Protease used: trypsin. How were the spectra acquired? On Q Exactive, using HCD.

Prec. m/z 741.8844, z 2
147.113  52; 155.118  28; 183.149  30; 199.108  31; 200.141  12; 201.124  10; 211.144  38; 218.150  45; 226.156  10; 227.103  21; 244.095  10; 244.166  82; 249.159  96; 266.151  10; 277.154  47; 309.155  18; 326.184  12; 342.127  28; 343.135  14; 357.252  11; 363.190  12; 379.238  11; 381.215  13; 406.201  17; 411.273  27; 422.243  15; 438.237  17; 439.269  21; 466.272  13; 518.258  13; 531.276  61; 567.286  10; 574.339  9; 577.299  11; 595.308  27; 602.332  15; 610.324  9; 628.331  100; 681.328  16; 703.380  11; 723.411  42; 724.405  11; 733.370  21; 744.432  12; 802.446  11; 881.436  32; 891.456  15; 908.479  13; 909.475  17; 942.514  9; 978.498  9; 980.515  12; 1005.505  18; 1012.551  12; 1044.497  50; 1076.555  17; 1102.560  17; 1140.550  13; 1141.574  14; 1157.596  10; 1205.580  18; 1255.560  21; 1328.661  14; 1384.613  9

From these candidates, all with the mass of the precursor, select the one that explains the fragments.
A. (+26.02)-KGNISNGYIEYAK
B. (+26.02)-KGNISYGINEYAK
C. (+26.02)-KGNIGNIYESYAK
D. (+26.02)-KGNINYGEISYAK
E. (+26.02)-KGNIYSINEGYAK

Answer: E
b and y ions matched in the spectrum: 10 for A, 10 for B, 12 for C, 10 for D and 16 for E.

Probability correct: 90%
Fragment assignments: 147.113 y1, 218.150 y2, 381.215 y3, 438.237 y4, 567.286 y5, 681.328 y6, 881.436 y8, 1044.497 y9, 1157.596 y10, 1328.661 y12, 155.118 b1, 326.184 b3, 439.269 b4, 602.332 b5, 802.446 b7, 1102.560 b10, 200.141 y2-18, 201.124 y2-17, 1140.550 y10-17, 309.155 b3-17, 422.243 b4-17, 411.273 a4, 574.339 a5, 733.370 precursor-17^2+